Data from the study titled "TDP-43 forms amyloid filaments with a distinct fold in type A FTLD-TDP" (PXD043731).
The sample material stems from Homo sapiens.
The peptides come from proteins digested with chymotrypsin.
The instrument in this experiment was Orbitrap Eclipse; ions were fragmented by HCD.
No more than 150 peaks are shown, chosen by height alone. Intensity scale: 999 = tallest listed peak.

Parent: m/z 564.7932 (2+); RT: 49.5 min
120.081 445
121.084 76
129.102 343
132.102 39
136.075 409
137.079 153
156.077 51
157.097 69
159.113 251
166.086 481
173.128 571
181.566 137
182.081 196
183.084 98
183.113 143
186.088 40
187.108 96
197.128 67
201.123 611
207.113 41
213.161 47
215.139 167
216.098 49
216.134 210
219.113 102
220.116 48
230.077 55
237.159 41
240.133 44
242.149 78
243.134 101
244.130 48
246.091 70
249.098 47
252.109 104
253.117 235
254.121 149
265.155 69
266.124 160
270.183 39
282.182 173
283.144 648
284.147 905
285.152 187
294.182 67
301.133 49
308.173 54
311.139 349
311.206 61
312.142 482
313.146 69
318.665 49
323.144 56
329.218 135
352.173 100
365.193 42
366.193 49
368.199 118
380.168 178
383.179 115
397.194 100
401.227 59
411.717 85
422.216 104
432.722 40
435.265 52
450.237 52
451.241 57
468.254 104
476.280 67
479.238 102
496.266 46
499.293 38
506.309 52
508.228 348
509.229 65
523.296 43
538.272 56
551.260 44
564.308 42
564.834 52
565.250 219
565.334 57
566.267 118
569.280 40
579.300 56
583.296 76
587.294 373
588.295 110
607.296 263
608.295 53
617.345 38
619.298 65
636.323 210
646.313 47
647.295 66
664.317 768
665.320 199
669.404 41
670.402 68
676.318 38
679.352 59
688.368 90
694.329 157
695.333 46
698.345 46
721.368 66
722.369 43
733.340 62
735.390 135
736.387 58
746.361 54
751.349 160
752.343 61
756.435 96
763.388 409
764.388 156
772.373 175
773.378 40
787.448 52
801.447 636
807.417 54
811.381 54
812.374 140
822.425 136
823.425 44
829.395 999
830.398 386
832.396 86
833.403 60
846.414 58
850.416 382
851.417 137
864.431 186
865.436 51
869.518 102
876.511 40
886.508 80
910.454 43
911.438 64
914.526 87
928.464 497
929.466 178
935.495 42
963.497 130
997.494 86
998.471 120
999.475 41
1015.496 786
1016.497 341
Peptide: ISVGGQHQGVF [0.99]
Theoretical neutral mass: 1127.5724 Da
Explained intensity: 35%
Cleavages seen: 9 of 10
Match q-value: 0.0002
Observed mass: 1127.572 Da
Fragment matches:
mz,ion
829.395,y8
1015.496,y10
201.123,b2
173.128,a2
928.464,y9
166.086,y1
120.081,immonium F
830.398,y8 isotope
587.294,y5
1016.497,y10 isotope
864.431,b9
380.168,internal GGQH
929.466,y9 isotope
772.373,y7
282.182,b3-H2O
183.113,b2-H2O
812.374,y8-NH3
963.497,b10
998.471,y10-NH3
588.295,y5 isotope
422.216,internal HQGV
997.494,y10-H2O
121.084,immonium F isotope
265.155,y2
911.438,y9-NH3
679.352,b7
846.414,b9-H2O
323.144,internal GQH
807.417,b8
450.237,y4
865.436,b9 isotope
244.130,internal SVG
999.475,y10-NH3 isotope
773.378,y7 isotope
432.722,b9^2